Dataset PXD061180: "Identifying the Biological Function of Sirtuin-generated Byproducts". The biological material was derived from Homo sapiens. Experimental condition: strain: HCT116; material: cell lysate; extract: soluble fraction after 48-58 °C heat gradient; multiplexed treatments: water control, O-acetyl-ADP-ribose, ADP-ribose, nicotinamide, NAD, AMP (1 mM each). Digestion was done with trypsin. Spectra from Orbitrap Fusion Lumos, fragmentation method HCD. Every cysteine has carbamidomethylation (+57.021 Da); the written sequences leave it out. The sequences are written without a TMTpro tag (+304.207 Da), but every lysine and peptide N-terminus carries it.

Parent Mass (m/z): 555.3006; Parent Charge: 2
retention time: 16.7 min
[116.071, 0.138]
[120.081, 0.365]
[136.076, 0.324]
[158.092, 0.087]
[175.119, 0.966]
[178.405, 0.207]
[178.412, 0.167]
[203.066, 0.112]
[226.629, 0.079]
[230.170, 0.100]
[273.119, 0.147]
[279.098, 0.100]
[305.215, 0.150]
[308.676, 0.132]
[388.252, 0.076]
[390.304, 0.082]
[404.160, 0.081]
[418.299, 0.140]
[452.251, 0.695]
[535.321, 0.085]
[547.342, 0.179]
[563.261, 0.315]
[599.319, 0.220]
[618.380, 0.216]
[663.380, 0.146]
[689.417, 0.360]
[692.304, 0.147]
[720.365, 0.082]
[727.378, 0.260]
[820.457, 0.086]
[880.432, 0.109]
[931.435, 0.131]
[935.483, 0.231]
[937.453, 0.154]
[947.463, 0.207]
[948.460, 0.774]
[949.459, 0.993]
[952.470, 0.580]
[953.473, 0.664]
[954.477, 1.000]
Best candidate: IEAAMDR
Match confidence: 99%
Next best: nothing close
Formula: C40[13C]7H81N11[15N]2O15S | Calculated monoisotopic mass: 1108.5871 Da | Precursor mass error: -0.4 ppm | Explained intensity: 29% | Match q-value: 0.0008 | From protein: Afadin (AFDN, P55196) | Location: 1292-1298 | Species: Homo sapiens | Measured neutral mass: 1108.587 Da | Order taken from the database: none
Interpreted peaks: 158.09 = y1-NH3, 175.12 = y1, 273.12 = y2-NH3, 305.22 = intact tag, 390.30 = a1, 404.16 = y3-NH3, 418.30 = b1, 547.34 = b2, 563.26 = y5, 618.38 = b3, 689.42 = b4, 692.30 = y6, 820.46 = b5, 935.48 = b6